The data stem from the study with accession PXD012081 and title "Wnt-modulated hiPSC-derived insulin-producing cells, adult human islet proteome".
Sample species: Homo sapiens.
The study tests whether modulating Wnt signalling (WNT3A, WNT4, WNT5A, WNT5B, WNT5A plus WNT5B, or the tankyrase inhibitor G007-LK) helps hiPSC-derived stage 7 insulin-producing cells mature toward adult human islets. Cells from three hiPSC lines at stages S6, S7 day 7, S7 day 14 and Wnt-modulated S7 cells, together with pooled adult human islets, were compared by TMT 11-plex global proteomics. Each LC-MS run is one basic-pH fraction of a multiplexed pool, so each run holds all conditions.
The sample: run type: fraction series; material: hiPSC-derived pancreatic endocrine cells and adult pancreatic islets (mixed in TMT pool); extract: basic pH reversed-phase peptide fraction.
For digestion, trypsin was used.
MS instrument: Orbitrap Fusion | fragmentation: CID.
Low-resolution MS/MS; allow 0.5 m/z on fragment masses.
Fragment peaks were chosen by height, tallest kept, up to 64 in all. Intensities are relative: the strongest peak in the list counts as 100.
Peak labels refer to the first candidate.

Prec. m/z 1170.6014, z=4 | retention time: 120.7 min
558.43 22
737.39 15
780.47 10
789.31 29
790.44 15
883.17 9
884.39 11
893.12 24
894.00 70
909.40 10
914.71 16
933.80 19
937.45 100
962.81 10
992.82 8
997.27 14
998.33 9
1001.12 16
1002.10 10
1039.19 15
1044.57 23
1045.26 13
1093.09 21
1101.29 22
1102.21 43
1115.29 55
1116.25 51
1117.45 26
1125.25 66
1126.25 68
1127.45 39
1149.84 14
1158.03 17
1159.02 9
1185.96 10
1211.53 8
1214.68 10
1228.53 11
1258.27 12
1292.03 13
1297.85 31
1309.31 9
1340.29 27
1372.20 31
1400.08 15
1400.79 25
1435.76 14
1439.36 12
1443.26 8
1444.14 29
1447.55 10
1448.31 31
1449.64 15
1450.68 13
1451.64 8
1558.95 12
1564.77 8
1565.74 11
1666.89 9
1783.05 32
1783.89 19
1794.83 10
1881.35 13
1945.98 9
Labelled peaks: 789.31 [y5]; 1115.29 [y8 +PQT]; 558.43 [y8++]; 780.47 [y10++ +SK(tmt)]; 1044.57 [y15++]; 1101.29 [y16++ +N]; 1158.03 [y17++ +L]; 1214.68 [y18++ +L]; 1258.27 [y19++ +S]; 1400.08 [y22++ +GPE]; 1443.26 [y23++ +S]; 883.17 [b5]; 997.27 [b6 +N]; 1125.25 [b7 +Q]; 1126.25 [b18++]; 1340.29 [b22++]; 1447.55 [b24++ +QS]; 1783.05 [b28++]; 1945.98 [b31++ +PQT]; 1001.12 [y14++ or y7-NH3]; 790.44 [y5 isotope]; 998.33 [b6 isotope]
Possible peptides:
- (tmt)-FYSQQNQPN(deam)LDTQSGPESLLNSQSPESK(tmt)PQTPSQTK(tmt) | very low, 25%
- (tmt)-FYSQQN(deam)QPNLDTQSGPESLLNSQSPESK(tmt)PQTPSQTK(tmt) | very low, 25%
- (tmt)-FYSQQ(deam)NQPNLDTQSGPESLLNSQSPESK(tmt)PQTPSQTK(tmt) | very low, 15%
- (tmt)-FYSQ(deam)QNQPNLDTQSGPESLLNSQSPESK(tmt)PQTPSQTK(tmt) | very low, 15%
Neutral mass: 4678.376 Da